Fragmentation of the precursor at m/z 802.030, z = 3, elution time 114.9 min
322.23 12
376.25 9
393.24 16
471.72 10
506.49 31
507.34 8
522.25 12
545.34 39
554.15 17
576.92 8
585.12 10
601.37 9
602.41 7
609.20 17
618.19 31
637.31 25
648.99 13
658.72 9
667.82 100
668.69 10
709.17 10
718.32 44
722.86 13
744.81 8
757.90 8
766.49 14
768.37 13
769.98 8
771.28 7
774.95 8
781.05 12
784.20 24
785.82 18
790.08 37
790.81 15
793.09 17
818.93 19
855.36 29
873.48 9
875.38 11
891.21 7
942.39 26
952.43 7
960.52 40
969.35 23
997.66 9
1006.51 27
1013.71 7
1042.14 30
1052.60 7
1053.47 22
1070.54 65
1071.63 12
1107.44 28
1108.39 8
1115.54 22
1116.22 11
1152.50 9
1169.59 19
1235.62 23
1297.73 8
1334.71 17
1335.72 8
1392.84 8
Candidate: (+229.16)-MATEN(-17.03)GGSFQVTNSMDEAFR
Match confidence: 0.65
Neutral mass: 2403.068 Da
Peak assignments:
y2: 322.23
y3: 393.24
y4: 522.25
y5: 637.31
y6: 768.37
y7: 855.36
y8: 969.35
y9: 1070.54
y10: 1169.59
y11: 1297.73
y12^2+: 722.86
b7: 873.48
b8: 960.52
b10: 1235.62
b10^2+: 618.19
b11: 1334.71
b11^2+: 667.82
b12^2+: 718.32
b14^2+: 818.93
b17^2+: 1006.51
b18^2+: 1042.14
b19^2+: 1115.54
y3-NH3: 376.25
y8-NH3: 952.43
y9-H2O: 1052.60
y9-NH3: 1053.47
y19-H2O^2+: 1013.71
b17-H2O^2+: 997.66
y13^2+ or b13-H2O^2+: 766.49
b8-H2O or b16^2+: 942.39
y9 isotope: 1071.63
b11 isotope: 1335.72

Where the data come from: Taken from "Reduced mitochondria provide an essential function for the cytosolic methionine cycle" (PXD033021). The sample derives from Paratrimastix pyriformis. Sample conditions: material: cells; tmt channels: differential centrifugation subcellular fractions (LOPIT). Protease used: trypsin. Spectra were acquired by CID fragmentation; the instrument was Orbitrap Fusion. Fragment tolerance: 0.5 m/z.